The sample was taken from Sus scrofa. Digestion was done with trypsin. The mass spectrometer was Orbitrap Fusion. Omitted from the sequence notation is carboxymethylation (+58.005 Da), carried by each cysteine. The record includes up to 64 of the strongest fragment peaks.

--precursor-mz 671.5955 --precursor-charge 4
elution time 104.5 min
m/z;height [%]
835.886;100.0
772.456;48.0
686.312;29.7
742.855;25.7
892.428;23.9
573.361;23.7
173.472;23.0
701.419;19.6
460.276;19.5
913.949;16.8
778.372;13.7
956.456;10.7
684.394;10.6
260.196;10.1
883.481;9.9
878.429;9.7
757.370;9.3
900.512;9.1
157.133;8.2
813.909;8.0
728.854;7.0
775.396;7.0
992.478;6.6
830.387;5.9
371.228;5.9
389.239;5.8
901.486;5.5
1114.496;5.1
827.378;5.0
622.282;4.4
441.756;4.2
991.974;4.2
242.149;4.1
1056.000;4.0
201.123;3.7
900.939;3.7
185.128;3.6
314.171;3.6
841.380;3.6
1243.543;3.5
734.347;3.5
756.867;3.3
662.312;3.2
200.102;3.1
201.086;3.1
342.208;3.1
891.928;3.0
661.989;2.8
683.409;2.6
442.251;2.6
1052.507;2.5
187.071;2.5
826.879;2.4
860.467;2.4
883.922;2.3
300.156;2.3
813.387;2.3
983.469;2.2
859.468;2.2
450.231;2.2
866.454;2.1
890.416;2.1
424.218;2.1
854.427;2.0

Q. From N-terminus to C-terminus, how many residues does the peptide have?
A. Peptide length = 24 residues.

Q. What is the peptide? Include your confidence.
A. KLEGEASDFHEQIADLQAQIAELK
Confidence in the match: confident, 99%
Alternative assignments: -

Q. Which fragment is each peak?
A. b15++ = 835.89, y7 = 772.46, b12++ = 686.31, b13++ = 742.86, b16++ = 892.43, y5 = 573.36, y6 = 701.42, y4 = 460.28, b14++ = 778.37, b17++ = 956.46, y6-NH3 = 684.39, y2 = 260.20, y8-NH3 = 883.48, y8 = 900.51, internal-IA-CO = 157.13, b18++ iso1 = 992.48, b8 = 830.39, b3 = 371.23, y3 = 389.24, b15-NH3++ = 827.38, b11++ = 622.28, y8-H2O++ = 441.76, b18++ = 991.97, internal-QI = 242.15, b19++ = 1056.00, internal-IA = 185.13, internal-IAE = 314.17, b13-NH3++ = 734.35, internal-QA = 200.10, internal-EA = 201.09, y6-H2O++ = 342.21, y6-H2O = 683.41, y8-NH3++ = 442.25, internal-EG = 187.07, b15-H2O++ = 826.88, b16-NH3++ = 883.92, internal-LEG = 300.16, b18-NH3++ = 983.47